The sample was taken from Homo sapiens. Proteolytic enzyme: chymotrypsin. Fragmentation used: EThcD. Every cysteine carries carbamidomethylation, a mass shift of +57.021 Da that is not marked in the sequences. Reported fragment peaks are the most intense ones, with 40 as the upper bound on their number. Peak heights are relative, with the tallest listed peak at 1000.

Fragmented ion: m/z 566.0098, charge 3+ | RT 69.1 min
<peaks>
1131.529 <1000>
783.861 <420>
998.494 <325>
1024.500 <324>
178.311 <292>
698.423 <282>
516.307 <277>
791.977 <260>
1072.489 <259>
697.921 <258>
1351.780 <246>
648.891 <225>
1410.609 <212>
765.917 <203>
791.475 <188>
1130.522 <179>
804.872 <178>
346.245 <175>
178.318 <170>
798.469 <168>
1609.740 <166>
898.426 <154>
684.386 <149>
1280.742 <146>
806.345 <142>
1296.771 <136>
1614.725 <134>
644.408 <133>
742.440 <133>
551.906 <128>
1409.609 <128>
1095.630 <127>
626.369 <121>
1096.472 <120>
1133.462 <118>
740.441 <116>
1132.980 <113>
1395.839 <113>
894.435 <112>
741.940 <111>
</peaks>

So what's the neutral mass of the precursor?
From (m/z − 1.00728) × 3 we get 1695.008 Da.

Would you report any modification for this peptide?
Modifications to report: none.

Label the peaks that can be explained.
1296.771: y12, 648.891: y12++, 1280.742: z12, 1351.780: z13, 740.441: z14++, 346.245: c3, 644.408: c6, 1395.839: c13, 698.423: c13++, 741.940: c14++, 791.475: c15++, 742.440: y7-NH3, 791.977: c15++ isotope

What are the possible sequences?
ISKANIGPRLTQVSVL
ID confidence: near certain
Could also be: n/a